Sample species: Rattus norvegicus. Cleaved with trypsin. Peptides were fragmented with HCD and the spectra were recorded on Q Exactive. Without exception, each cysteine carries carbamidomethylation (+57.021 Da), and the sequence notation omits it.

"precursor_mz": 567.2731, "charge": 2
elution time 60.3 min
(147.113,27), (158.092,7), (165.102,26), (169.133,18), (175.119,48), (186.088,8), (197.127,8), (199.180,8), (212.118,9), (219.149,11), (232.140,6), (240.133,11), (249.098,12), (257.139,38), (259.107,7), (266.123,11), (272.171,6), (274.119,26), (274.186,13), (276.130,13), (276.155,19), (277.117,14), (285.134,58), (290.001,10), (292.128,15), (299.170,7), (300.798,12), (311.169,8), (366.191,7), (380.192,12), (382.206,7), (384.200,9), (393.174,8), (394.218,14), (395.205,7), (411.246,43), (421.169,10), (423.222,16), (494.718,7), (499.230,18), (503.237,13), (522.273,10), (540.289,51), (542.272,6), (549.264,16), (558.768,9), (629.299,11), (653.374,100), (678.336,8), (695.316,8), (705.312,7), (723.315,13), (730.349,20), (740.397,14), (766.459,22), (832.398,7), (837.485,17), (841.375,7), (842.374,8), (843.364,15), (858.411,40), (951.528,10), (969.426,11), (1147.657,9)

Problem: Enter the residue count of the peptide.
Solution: Peptide length = 9 residues.

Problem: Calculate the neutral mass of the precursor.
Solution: 1132.532 Da = 2 × (m/z − 1.00728).

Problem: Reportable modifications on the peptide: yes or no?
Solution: None.

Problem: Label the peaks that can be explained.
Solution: 158.092 is y1-NH3; 175.119 is y1; 232.140 is y2; 259.107 is b2-NH3; 276.130 is b2; 395.205 is y3; 542.272 is y4; 558.768 is prec-NH3(2+); 629.299 is y5; 730.349 is y6; 841.375 is y7-NH3; 858.411 is y7; 969.426 is y8-NH3

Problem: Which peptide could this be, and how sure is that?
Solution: FQQTSFYGR
Assignment confidence: 99%
Alternative assignments: none
Likely co-fragmented peptide: HFVDSHHQKPVNAIIEHVR (4+, m/z 566.55): 274.186 is y2; 285.134 is b2; 384.200 is b3; 411.246 is y3; 499.230 is b4; 540.289 is y4; 653.374 is y5; 723.315 is b6; 766.459 is y6; 1147.657 is y10